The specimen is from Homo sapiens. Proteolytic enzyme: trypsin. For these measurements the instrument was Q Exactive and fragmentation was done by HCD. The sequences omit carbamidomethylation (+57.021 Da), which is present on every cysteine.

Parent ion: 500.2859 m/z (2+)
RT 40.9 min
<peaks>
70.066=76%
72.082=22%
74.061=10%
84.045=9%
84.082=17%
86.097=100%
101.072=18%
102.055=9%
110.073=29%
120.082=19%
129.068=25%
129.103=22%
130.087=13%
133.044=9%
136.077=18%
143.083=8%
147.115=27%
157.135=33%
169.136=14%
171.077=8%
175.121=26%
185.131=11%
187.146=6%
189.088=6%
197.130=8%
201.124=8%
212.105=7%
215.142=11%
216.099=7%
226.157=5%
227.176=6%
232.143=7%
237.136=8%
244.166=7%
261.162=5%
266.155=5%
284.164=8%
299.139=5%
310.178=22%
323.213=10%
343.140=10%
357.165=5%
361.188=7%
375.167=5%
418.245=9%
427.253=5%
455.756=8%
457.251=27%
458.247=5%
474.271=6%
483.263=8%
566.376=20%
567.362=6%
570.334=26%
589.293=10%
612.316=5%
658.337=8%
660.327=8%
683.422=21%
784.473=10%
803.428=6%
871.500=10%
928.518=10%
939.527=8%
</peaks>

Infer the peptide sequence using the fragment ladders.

Given a precursor m/z of 500.2859 and a charge of 2+, the neutral mass equals 998.557 Da.

y ladder as read from the C-terminus, with water plus a proton (19.018) as the base:
y1 147.115: +128.097 = K
y2 310.178: +163.063 = Y
y3 457.251: +147.073 = F
y4 570.334: +113.083 = L/I
y5 683.422: +113.088 = L/I
y6 784.473: +101.051 = T
y7 871.500: +87.027 = S
y8 928.518: +57.018 = G
Spacing between the final y ion and MH+: 71.05 = A

From a start of one proton (1.007), the b ions read from the N-terminal end:
b ion 129.068: +128.061 = a mass that would fit Q, or A + G
b ion 216.099: +87.031 = S

Result: AGSTLIFYK, 998.544 Da (calculated). Caveat: nothing in these steps tells L from I.

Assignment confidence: 0.99
What each peak is:
74.061	imm T
84.082	imm K-NH3
86.097	imm L/I
101.072	a2
120.082	imm F
129.068	b2
129.103	y1-H2O
130.087	y1-NH3
136.077	imm Y
147.115	y1
171.077	int. ST-H2O
187.146	int. TL-CO
189.088	int. ST
197.130	int. TL-H2O
215.142	int. TL
216.099	b3
227.176	int. LI
261.162	int. IF
299.139	b4-H2O
310.178	y2
427.253	y7-H2O(2+)
455.756	y8-H2O(2+)
457.251	y3
570.334	y4
683.422	y5
784.473	y6
871.500	y7
928.518	y8